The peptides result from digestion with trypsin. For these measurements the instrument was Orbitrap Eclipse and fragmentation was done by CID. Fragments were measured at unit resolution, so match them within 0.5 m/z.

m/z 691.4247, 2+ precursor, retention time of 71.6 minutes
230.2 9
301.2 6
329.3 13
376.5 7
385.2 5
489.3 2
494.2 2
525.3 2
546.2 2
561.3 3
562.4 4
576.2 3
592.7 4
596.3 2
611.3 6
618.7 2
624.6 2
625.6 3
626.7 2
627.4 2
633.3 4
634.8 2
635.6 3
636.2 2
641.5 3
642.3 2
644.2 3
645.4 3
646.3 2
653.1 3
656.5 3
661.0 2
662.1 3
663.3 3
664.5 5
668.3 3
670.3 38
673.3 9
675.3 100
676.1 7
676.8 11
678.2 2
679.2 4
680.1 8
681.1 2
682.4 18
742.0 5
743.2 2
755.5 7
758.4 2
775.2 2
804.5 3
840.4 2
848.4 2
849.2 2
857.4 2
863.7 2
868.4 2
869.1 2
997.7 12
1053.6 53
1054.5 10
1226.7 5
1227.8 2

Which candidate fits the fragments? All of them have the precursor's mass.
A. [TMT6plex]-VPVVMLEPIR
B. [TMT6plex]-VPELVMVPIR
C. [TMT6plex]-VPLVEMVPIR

A, which is [TMT6plex]-VPVVMLEPIR. How many b and y ions does each candidate match? 11 for A, 5 for B and 4 for C.

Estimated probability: 99%
Ions assigned:
385.2  y3
627.4  y5
758.4  y6
857.4  y7
1053.6  y9
329.3  b1
525.3  b3
624.6  b4
755.5  b5
997.7  b7
301.2  a1
682.4  p-H2O 2+
1054.5  y9 M+1